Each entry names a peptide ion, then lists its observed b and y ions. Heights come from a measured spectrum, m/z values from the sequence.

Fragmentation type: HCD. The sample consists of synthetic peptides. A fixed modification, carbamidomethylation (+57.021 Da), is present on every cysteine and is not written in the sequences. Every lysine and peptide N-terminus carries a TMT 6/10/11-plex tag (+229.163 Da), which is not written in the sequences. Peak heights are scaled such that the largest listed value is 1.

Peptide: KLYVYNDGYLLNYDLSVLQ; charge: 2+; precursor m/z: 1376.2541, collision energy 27
picco 147.076: 0.19 (y1)
picco 260.160: 0.33 (y2)
picco 359.229: 0.05 (y3)
picco 446.261: 0.14 (y4)
picco 559.345: 0.05 (y5)
picco 587.428: 0.19 (b1)
picco 700.512: 0.10 (b2)
picco 787.935: 0.24 (b9^2)
picco 837.435: 0.10 (y7)
picco 844.477: 0.48 (b10^2)
picco 863.576: 0.14 (b3)
picco 901.019: 0.52 (b11^2)
picco 951.478: 0.10 (y8)
picco 958.040: 0.48 (b12^2)
picco 962.644: 0.24 (b4)
picco 1039.572: 0.43 (b13^2)
picco 1064.562: 0.05 (y9)
picco 1097.085: 1.00 (b14^2)
picco 1125.707: 0.14 (b5)
picco 1153.627: 0.67 (b15^2)
picco 1197.143: 0.57 (b16^2)
picco 1239.750: 0.10 (b6)
picco 1246.677: 0.33 (b17^2)
picco 1303.219: 0.43 (b18^2)
picco 1354.777: 0.48 (b7)
picco 1574.862: 0.14 (b9)
picco 1687.946: 0.05 (b10)
picco 1801.030: 0.05 (b11)

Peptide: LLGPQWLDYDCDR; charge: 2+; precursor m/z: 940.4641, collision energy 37
picco 175.119: 0.73 (y1)
picco 290.146: 0.07 (y2)
picco 343.254: 1.00 (b1)
picco 450.177: 0.63 (y3)
picco 456.338: 0.34 (b2)
picco 513.360: 0.31 (b3)
picco 565.203: 0.06 (y4)
picco 610.413: 0.01 (b4)
picco 728.267: 0.37 (y5)
picco 738.471: 0.18 (b5)
picco 843.294: 0.05 (y6)
picco 924.550: 0.03 (b6)

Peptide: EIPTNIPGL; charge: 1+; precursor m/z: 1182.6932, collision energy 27
picco 286.176: 0.03 (y3)
picco 359.213: 0.08 (b1)
picco 472.297: 0.39 (b2)
picco 569.350: 0.02 (b3)
picco 670.397: 0.05 (b4)
picco 711.404: 0.14 (y7)
picco 784.440: 0.38 (b5)
picco 824.488: 0.03 (y8)
picco 897.524: 1.00 (b6)
picco 994.577: 0.01 (b7)
picco 1051.599: 0.02 (b8)

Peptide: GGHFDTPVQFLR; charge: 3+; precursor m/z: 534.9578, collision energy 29
picco 175.119: 0.07 (y1)
picco 241.140: 0.20 (b3^2)
picco 288.203: 0.02 (y2)
picco 314.674: 0.10 (b4^2)
picco 344.213: 0.04 (b2)
picco 372.187: 1.00 (b5^2)
picco 380.229: 0.29 (y6^2)
picco 422.711: 0.32 (b6^2)
picco 430.753: 0.07 (y7^2)
picco 435.271: 0.06 (y3)
picco 471.238: 0.05 (b7^2)
picco 481.272: 0.47 (b3)
picco 520.772: 0.04 (b8^2)
picco 563.330: 0.23 (y4)
picco 584.801: 0.05 (b9^2)
picco 628.340: 0.03 (b4)
picco 658.335: 0.02 (b10^2)
picco 662.398: 0.16 (y5)
picco 743.367: 0.11 (b5)
picco 759.451: 0.74 (y6)
picco 844.415: 0.10 (b6)
picco 860.499: 0.21 (y7)
picco 975.526: 0.21 (y8)
picco 1122.594: 0.04 (y9)

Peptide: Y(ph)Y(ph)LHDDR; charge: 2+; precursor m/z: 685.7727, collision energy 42
picco 175.119: 0.89 (y1)
picco 290.146: 1.00 (y2)
picco 405.173: 0.13 (y3)
picco 473.200: 0.28 (b1)
picco 483.690: 0.04 (b4^2)
picco 541.203: 0.05 (b5^2)
picco 542.232: 0.08 (y4)
picco 598.717: 0.04 (b6^2)
picco 655.316: 0.03 (y5)
picco 716.230: 0.19 (b2)
picco 829.314: 0.13 (b3)
picco 966.372: 0.03 (b4)
picco 1081.399: 0.06 (b5)
picco 1196.426: 0.03 (b6)

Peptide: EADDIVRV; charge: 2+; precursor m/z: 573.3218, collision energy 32
picco 118.086: 0.03 (y1)
picco 274.187: 0.09 (y2)
picco 359.213: 0.21 (b1)
picco 373.256: 0.04 (y3)
picco 430.250: 0.05 (b2)
picco 486.340: 1.00 (y4)
picco 514.782: 0.66 (b7^2)
picco 545.277: 0.61 (b3)
picco 601.367: 0.46 (y5)
picco 660.304: 0.99 (b4)
picco 716.394: 0.02 (y6)
picco 773.388: 0.32 (b5)
picco 787.431: 0.10 (y7)
picco 872.456: 0.15 (b6)

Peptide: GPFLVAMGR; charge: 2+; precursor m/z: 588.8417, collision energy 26
picco 175.119: 0.84 (y1)
picco 232.140: 0.15 (y2)
picco 287.192: 1.00 (b1)
picco 363.181: 0.14 (y3)
picco 434.218: 0.29 (y4)
picco 531.313: 0.20 (b3)
picco 533.286: 0.22 (y5)
picco 644.397: 0.76 (b4)
picco 646.370: 0.13 (y6)
picco 743.465: 0.74 (b5)
picco 814.502: 0.90 (b6)
picco 890.492: 0.75 (y8)
picco 945.543: 0.43 (b7)
picco 1002.564: 0.48 (b8)

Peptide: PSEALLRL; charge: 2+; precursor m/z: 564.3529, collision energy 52
picco 132.102: 0.04 (y1)
picco 288.203: 0.18 (y2)
picco 327.223: 0.01 (b1)
picco 401.287: 0.10 (y3)
picco 414.255: 0.14 (b2)
picco 514.371: 0.02 (y4)
picco 543.298: 1.00 (b3)
picco 585.408: 0.10 (y5)
picco 614.335: 0.77 (b4)
picco 714.451: 0.02 (y6)
picco 727.419: 0.19 (b5)
picco 801.483: 0.02 (y7)

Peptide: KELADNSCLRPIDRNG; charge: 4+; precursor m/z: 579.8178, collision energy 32
picco 294.218: 0.15 (b1^2)
picco 336.177: 0.09 (y6^2)
picco 346.183: 0.53 (y3)
picco 358.739: 0.47 (b2^2)
picco 415.281: 0.26 (b3^2)
picco 450.800: 0.18 (b4^2)
picco 461.210: 0.09 (y4)
picco 508.313: 0.85 (b5^2)
picco 549.308: 0.41 (b10^3)
picco 565.335: 0.59 (b6^2)
picco 594.301: 0.21 (y10^2)
picco 608.851: 0.41 (b7^2)
picco 619.354: 0.09 (b12^3)
picco 651.323: 0.65 (y11^2)
picco 657.696: 0.79 (b13^3)
picco 671.347: 1.00 (y6)
picco 688.866: 0.29 (b8^2)
picco 744.355: 0.12 (y13^2)
picco 745.408: 0.12 (b9^2)
picco 800.897: 0.26 (y14^2)
picco 865.418: 0.12 (y15^2)

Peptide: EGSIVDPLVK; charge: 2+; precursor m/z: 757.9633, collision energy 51
picco 359.213: 0.39 (b1)
picco 376.276: 0.38 (y1)
picco 416.234: 0.36 (b2)
picco 475.344: 0.16 (y2)
picco 503.266: 1.00 (b3)
picco 616.350: 0.26 (b4)
picco 685.481: 0.13 (y4)
picco 715.419: 0.07 (b5)
picco 830.446: 0.19 (b6)

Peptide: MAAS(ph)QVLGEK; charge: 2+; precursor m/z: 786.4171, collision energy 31
picco 361.211: 0.77 (b1)
picco 376.276: 1.00 (y1)
picco 432.248: 0.65 (b2)
picco 503.285: 0.41 (b3)
picco 505.318: 0.16 (y2)
picco 562.340: 0.74 (y3)
picco 675.424: 0.59 (y4)
picco 774.492: 0.19 (y5)
picco 897.410: 0.05 (b6)
picco 902.551: 0.14 (y6)

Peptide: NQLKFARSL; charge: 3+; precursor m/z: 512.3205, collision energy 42
picco 132.102: 0.13 (y1)
picco 219.134: 0.17 (y2)
picco 344.213: 0.31 (b1)
picco 375.235: 0.07 (y3)
picco 446.272: 0.20 (y4)
picco 471.810: 1.00 (b4^2)
picco 472.272: 0.34 (b2)
picco 475.803: 0.09 (y6^2)
picco 532.345: 0.09 (y7^2)
picco 545.345: 0.35 (b5^2)
picco 580.863: 0.26 (b6^2)
picco 585.356: 0.15 (b3)
picco 593.341: 0.12 (y5)
picco 596.374: 0.09 (y8^2)
picco 950.598: 0.02 (y6)
picco 1063.682: 0.01 (y7)